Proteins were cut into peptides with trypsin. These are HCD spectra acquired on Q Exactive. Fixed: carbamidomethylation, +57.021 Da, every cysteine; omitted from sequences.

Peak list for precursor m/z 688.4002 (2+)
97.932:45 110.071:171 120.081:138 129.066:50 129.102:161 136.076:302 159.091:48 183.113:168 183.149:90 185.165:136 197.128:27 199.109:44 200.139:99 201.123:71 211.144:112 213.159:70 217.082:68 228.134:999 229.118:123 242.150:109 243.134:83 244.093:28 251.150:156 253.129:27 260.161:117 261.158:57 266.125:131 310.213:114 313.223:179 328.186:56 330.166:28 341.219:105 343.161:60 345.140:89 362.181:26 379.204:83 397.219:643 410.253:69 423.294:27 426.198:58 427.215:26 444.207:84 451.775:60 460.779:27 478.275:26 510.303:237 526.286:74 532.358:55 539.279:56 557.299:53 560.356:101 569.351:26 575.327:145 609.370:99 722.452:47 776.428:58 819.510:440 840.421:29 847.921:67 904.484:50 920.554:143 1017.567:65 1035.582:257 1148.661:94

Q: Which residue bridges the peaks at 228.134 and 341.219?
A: The peaks are 113.085 apart, matching leucine or isoleucine (L/I) with residue mass 113.084.

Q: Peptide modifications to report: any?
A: No.

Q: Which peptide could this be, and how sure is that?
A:
1. AGVIDTPLVIHQL, 99%

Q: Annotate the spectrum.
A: 260.161 (y2), 397.219 (y3), 510.303 (y4), 609.370 (y5), 722.452 (y6), 819.510 (y7), 410.253 (y7++), 920.554 (y8), 460.779 (y8++), 1035.582 (y9), 1148.661 (y10), 129.066 (b2), 228.134 (b3), 341.219 (b4), 557.299 (b6), 242.150 (y2-H2O), 243.134 (y2-NH3), 451.775 (y8-H2O++), 1017.567 (y9-H2O), 539.279 (b6-H2O), 200.139 (a3), 313.223 (a4), 183.149 (int PL-CO), 185.165 (int VI-CO), 199.109 (int TP), 201.123 (int ID-CO), 211.144 (int PL), 213.159 (int VI), 217.082 (int DT), 229.118 (int ID), 251.150 (int IH), 266.125 (int HQ), 310.213 (int PLV), 328.186 (int VID), 330.166 (int IDT), 423.294 (int PLVI), 427.215 (int IDTP), 478.275 (int VIHQ), 560.356 (int PLVIH), 110.071 (imm(H))

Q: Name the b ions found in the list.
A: b2, b3, b4 and b6.

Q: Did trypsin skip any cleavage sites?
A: It has none.

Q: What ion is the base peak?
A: m/z 228.134: b3, the first 3 residues (AGV), charge 1+.

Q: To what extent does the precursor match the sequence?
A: Compared with the calculated m/z (688.4008), the error amounts to -0.9 ppm.